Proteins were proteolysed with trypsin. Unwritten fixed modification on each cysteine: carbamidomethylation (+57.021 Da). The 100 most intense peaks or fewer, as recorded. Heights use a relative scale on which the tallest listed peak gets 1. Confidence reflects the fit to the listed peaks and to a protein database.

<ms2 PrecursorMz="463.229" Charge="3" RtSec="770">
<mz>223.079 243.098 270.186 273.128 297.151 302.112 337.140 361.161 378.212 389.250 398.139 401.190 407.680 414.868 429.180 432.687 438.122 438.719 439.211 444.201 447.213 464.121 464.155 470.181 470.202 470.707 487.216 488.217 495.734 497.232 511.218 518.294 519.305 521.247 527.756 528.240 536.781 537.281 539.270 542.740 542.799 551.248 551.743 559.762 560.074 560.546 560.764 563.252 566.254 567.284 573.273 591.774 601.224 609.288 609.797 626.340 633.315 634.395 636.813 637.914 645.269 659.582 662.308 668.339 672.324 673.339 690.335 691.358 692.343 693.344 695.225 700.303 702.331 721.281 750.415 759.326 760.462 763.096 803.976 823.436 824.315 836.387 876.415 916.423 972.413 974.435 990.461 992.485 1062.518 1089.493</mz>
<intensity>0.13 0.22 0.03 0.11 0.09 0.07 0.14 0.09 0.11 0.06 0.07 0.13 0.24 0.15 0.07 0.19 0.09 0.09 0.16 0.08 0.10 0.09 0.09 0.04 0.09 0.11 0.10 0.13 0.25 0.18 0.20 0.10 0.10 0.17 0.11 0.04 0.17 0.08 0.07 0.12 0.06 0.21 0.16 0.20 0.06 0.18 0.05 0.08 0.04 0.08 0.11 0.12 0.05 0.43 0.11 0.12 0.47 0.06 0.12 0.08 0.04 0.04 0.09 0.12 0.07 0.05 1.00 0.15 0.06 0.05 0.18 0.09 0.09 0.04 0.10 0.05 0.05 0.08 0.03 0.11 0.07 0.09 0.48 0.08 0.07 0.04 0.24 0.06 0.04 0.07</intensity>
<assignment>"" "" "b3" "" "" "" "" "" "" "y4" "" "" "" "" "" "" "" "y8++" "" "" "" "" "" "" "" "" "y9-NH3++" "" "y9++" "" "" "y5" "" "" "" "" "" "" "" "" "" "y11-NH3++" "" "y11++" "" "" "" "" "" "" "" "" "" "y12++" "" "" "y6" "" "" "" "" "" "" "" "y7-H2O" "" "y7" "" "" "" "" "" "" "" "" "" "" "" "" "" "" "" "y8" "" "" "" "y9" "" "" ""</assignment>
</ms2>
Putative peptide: AVVGANWGDEGKGK
Certainty: confident
Lower-ranked matches: none
Modified residues: none; Monoisotopic mass: 1386.6892 Da; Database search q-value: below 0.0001